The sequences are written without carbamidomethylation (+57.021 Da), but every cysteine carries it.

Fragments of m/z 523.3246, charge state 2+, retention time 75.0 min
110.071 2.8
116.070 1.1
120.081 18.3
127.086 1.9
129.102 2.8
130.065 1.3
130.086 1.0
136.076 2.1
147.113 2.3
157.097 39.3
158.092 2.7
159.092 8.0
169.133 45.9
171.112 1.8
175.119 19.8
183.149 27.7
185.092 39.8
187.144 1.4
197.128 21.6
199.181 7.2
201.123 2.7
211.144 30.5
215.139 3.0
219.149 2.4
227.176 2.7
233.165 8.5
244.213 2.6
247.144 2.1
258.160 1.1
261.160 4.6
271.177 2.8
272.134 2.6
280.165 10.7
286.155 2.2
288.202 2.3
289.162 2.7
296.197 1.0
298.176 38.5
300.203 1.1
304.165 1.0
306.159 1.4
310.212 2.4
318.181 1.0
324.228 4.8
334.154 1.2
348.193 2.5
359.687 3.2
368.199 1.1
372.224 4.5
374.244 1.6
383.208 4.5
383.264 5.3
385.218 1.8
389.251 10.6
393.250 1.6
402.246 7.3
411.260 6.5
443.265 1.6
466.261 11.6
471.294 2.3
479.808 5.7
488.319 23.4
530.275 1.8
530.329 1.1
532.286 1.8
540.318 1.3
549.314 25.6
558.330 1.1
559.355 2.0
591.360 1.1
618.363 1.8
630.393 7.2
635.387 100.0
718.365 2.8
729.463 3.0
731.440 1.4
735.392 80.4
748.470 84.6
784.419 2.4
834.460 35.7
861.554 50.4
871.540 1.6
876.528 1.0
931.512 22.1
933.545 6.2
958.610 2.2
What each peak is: {"y1 +R": 175.119, "y2 +L": 288.202, "y3 +T": 389.251, "y4 +V": 488.319, "y5 +F": 635.387, "y6 +L": 748.470, "y7 +L": 861.554, "y8 +P": 958.610, "y8++": 479.808, "b2 +SP": 185.092, "b3 +L": 298.176, "b4 +L": 411.260, "b5 +F": 558.330, "y1-NH3": 158.092, "y2-NH3": 271.177, "y3-NH3": 372.224, "y4-NH3": 471.294, "y5-NH3": 618.363, "y6-NH3": 731.440, "b3-H2O": 280.165, "b4-H2O": 393.250, "b5-H2O": 540.318, "a2": 157.097, "a4": 383.264, "a5": 530.329, "TL-CO internal": 187.144, "TL-H2O internal": 197.128, "LL-CO internal": 199.181, "VT internal": 201.123, "TL internal": 215.139, "FV-CO internal": 219.149, "LL internal": 227.176, "LF-CO internal": 233.165, "FV internal": 247.144, "LF internal": 261.160, "PLL internal": 324.228, "FVT internal": 348.193, "LLF internal": 374.244, "imm F": 120.081}
Possible peptides:
1) SPLLFVTLR - 99%
PTMs: none
Chemical formula: C50H84N12O12
Monoisotopic mass: 1044.6332 Da
Error: +1.4 ppm
Explained intensity: 59%
Bond coverage: 8 of 8
Source protein: ethanolamine kinase (EHI_152340, C4LSS1)
Protein positions: 191-199
Organism: Entamoeba histolytica
Precursor neutral mass: 1044.635 Da
Likely interfering peptide: IPVWFLNR/2 at m/z 522.80, with b2 211.144, y2 289.162, b3 310.212, y3 402.246, y4 549.314, y5 735.392, y6 834.460, y7 931.512

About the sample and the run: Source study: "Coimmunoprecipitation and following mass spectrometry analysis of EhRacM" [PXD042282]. The sample derives from Entamoeba histolytica HM-1:IMSS. Recorded for this sample: strain: HM-1:IMSS; material: trophozoites; genotype: empty vector (pEhEx-HA mock); treatment: DSP crosslinking; medium: BIS medium; extract: anti-HA co-immunoprecipitation eluate. The proteins had been digested by trypsin. The mass spectrometer used for acquisition was Orbitrap Fusion Lumos.